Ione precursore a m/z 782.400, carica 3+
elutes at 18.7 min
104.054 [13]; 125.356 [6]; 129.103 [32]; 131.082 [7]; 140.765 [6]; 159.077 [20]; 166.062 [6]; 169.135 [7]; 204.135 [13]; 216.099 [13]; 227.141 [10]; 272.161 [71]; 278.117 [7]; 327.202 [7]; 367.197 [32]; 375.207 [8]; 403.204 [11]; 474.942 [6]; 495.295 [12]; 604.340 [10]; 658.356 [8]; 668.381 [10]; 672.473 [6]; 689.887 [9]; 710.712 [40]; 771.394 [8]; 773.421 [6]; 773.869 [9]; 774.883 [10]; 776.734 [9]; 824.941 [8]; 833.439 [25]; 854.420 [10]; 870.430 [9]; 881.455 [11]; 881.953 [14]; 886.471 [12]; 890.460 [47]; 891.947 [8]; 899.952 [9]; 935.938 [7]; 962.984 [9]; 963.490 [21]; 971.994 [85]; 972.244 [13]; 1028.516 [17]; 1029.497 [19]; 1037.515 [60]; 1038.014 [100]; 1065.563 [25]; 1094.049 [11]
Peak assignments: {"y2 +GK": 204.135, "y3 +Y": 367.197, "y4 +K": 495.295, "y5 +Y": 658.356, "y7 +DL": 886.471, "y12^2+": 689.887, "y15^2+ +TGE": 833.439, "y16^2+ +N": 890.460, "y17^2+ +Y": 971.994, "y18^2+ +M": 1037.515, "y19^2+ +I": 1094.049, "b2 +TG": 159.077, "b3 +I": 272.161, "b4 +M": 403.204, "y1-18": 129.103, "y16-18^2+": 881.455, "y16-17^2+": 881.953, "y17-18^2+": 962.984, "y17-17^2+": 963.490, "y18-18^2+": 1028.516, "a2": 131.082, "a4": 375.207, "NT internal": 216.099, "YN internal": 278.117, "imm(M)": 104.054, "y18^2+ 13C": 1038.014}
Potential peptides:
1. TGIMYNTGEGGLHKDLYKYGK | near certain, 99%
Modified residues: none | Elemental formula: C105H161N27O32S | Theoretical neutral mass: 2344.1522 Da | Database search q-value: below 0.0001 | From protein: glutamate synthase (NADPH) (DEACI_1341, A0A8S0W2H4) | Position in protein: 193-213 | Protein's organism: Acididesulfobacillus acetoxydans | Precursor neutral mass: 2344.178 Da | Order taken from the database: T1-G2, T7-E9, G10-K14, D15-L16, G20-K21

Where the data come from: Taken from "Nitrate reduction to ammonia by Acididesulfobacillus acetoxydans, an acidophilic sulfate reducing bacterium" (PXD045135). Sampled organism(s): Acididesulfobacillus acetoxydans. Experimental condition: strain: DSM 29876; material: cells; medium: anoxic basal medium with glycerol and yeast extract; time: mid-exponential phase; treatment: nitrate as electron acceptor (20 mM nitrate). The sample was digested using trypsin. Spectra were acquired by HCD fragmentation; the instrument was Orbitrap Exploris 480.